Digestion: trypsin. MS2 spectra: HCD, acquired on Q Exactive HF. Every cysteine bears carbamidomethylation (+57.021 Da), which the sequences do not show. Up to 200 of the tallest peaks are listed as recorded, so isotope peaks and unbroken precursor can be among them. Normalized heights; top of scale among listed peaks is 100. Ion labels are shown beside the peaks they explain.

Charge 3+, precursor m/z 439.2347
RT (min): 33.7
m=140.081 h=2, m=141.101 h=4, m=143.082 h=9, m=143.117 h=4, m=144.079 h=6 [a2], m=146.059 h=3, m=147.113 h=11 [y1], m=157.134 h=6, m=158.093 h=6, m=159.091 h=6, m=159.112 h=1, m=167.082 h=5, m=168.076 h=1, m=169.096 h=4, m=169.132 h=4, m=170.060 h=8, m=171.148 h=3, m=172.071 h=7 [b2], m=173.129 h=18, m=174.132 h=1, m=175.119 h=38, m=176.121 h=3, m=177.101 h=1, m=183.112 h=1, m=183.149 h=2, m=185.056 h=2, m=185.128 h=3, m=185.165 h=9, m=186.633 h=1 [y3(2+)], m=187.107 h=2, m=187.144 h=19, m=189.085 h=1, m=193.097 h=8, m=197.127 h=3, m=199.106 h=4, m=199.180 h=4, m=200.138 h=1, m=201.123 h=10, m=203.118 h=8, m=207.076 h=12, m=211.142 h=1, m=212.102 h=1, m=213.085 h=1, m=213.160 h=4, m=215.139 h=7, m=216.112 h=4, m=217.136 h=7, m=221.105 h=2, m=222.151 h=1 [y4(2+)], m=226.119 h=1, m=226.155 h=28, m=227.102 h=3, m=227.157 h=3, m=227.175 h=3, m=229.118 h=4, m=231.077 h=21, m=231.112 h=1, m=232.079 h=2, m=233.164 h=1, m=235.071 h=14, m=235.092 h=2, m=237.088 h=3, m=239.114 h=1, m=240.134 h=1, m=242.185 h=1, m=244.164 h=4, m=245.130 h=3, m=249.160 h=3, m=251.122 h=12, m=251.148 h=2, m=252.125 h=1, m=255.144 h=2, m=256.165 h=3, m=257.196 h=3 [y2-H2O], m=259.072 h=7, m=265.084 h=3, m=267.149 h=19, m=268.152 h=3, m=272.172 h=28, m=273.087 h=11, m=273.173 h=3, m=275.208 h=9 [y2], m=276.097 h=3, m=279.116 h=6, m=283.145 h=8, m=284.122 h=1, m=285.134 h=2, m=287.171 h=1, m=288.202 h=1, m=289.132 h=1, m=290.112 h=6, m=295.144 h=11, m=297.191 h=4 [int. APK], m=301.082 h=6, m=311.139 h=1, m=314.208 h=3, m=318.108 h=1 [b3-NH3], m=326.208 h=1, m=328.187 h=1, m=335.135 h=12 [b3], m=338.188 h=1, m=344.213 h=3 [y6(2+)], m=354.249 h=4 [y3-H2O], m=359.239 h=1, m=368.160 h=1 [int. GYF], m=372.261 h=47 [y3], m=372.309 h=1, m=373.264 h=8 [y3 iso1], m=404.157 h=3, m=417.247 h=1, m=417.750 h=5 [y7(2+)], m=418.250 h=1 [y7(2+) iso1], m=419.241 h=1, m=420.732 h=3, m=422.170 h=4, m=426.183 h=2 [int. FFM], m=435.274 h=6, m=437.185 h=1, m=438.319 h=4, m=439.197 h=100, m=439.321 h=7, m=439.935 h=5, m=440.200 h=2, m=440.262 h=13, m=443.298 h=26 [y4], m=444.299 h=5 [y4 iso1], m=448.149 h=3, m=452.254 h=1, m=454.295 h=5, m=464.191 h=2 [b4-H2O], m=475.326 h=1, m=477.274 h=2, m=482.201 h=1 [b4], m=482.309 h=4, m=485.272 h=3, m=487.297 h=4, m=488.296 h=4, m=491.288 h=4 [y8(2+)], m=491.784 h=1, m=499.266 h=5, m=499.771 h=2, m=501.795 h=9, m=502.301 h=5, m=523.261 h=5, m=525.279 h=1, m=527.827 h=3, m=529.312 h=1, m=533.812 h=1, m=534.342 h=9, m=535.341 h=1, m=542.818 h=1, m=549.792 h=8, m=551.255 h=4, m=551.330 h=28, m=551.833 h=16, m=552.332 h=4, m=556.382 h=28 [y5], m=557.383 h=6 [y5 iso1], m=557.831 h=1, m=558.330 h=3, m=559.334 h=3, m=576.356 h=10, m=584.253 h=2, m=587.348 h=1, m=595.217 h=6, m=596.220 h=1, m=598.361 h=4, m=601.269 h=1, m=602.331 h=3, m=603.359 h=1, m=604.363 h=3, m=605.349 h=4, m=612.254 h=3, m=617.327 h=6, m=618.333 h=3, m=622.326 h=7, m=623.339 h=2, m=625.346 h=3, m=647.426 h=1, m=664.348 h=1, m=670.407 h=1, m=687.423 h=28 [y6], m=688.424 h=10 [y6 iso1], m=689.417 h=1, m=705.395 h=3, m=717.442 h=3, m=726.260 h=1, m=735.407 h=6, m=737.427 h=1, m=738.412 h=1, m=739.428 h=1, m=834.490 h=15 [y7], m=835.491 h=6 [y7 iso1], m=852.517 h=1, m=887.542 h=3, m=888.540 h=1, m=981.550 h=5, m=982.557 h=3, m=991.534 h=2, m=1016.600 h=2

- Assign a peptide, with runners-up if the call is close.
  NGYFFMLAPKK 0.99

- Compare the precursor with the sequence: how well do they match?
  A theoretical m/z of 439.2338 puts the error at +2.1 ppm.

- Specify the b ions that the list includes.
  b2, b3 and b4.

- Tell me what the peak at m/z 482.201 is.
  The peak at m/z 482.201 is the ion b4, which here means the first 4 residues (NGYF), charge 1+.

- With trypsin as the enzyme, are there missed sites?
  It contains 1, located after K10.